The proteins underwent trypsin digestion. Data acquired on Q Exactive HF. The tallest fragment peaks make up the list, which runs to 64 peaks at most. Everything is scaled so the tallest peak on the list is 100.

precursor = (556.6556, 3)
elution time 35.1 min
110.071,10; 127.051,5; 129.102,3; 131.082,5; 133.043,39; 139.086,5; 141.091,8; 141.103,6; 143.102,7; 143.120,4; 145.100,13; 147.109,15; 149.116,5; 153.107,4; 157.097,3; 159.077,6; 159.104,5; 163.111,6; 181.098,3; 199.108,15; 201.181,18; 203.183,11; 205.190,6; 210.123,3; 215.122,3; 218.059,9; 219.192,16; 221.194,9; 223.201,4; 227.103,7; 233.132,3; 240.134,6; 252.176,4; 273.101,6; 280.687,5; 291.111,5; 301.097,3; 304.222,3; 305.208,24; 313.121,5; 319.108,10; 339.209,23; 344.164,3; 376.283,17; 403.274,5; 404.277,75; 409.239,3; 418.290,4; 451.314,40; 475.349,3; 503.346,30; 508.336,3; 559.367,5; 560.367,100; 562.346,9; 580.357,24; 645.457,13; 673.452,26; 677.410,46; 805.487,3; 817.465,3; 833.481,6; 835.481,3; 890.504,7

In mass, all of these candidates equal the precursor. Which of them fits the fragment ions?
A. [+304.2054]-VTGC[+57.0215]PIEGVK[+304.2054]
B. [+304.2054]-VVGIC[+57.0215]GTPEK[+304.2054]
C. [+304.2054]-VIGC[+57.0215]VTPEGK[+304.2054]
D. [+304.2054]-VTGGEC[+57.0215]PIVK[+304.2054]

The answer is B, [+304.2054]-VVGIC[+57.0215]GTPEK[+304.2054]. Match counts for b and y ions: 3 for A, 11 for B, 5 for C and 3 for D.

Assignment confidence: very high, 99%
Assigned peaks: int. VG-28 (129.102) | int. GT-28 (131.082) | immonium C(cam) (133.043) | int. VG (157.097) | int. GT (159.077) | int. TP-18 (181.098) | int. TP (199.108) | int. C[+57.0215]G (218.059) | int. PE (227.103) | int. C[+57.0215]GT-18 (301.097) | tag ion (305.208) | int. C[+57.0215]GT (319.108) | y3(2+) (339.209) | a1 (376.283) | b1 (404.277) | y5-18(2+) (409.239) | y1 (451.314) | a2 (475.349) | b2 (503.346) | b3 (560.367) | y2-18 (562.346) | y2 (580.357) | a4 (645.457) | b4 (673.452) | y3 (677.410) | a5 (805.487) | y5-18 (817.465) | b5 (833.481) | y5 (835.481) | b6 (890.504)